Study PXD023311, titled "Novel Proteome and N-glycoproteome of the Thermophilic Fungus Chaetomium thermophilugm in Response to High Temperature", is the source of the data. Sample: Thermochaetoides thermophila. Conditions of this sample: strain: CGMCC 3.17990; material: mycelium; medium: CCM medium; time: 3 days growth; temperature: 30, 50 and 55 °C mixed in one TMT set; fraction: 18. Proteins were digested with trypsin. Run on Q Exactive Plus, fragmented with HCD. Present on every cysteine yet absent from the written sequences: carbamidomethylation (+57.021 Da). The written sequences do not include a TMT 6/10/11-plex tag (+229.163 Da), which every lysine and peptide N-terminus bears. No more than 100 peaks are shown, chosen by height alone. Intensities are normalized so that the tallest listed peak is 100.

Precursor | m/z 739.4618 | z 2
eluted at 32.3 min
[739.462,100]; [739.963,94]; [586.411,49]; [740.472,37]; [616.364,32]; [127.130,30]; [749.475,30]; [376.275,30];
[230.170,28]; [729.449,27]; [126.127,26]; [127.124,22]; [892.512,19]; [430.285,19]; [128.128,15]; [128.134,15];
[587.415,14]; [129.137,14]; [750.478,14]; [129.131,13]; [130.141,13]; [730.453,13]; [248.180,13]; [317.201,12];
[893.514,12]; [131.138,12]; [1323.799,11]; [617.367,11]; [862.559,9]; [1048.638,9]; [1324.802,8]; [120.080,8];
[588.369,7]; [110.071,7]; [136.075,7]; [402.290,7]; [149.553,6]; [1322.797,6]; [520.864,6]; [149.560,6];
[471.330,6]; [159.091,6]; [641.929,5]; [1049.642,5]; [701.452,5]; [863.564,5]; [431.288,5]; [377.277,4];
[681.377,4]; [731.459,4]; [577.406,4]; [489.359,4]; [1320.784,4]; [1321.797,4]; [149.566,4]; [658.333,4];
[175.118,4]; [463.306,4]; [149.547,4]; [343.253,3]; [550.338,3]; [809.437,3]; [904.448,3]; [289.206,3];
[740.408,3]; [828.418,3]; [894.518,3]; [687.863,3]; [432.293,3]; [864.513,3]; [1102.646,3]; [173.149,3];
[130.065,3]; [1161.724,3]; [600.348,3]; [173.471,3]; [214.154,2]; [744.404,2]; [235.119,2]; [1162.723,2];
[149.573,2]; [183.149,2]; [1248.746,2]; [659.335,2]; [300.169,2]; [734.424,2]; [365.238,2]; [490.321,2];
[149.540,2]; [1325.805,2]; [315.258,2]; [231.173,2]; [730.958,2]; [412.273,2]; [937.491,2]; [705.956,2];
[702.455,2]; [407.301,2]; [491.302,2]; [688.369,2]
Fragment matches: tag reporter (126.127); tag reporter (127.124); tag reporter (127.130); tag reporter (128.128); tag reporter (128.134); tag reporter (129.131); tag reporter (129.137); tag reporter (130.141); tag reporter (131.138); imm. Y (136.075); imm. W (159.091); tag ion (230.170); tag ion 13C (231.173); a1 (289.206); internal LW (300.169); b1 (317.201); y1 (376.275); y1 13C (377.277); a2 (402.290); b2-H2O (412.273); b2 (430.285); b2 13C (431.288); b2 13C2 (432.293); y2 (489.359); y3 (586.411); y3 13C (587.415); a3 (588.369); b3 (616.364); b3 13C (617.367); a4 (701.452); a4 13C (702.455); b4 (729.449); b4 13C (730.453); y4-H2O (731.459); precursor^2 (739.462); precursor^2 13C (739.963); y4 (749.475); y4 13C (750.478); y5 (862.559); y5 13C (863.564); a5 (864.513); b5 (892.512); b5 13C (893.514); b5 13C2 (894.518); y6 (1048.638); y6 13C (1049.642); b7 (1102.646); y7 (1161.724); y7 13C (1162.723)
Top hit: SLWIYPIK
Estimated probability: 99%
Formula: C68[13C]8H118N12[15N]2O15
Cleavages seen: 7 of 7
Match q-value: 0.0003
Species: Chaetomium thermophilum
Order not shown by the fragments: none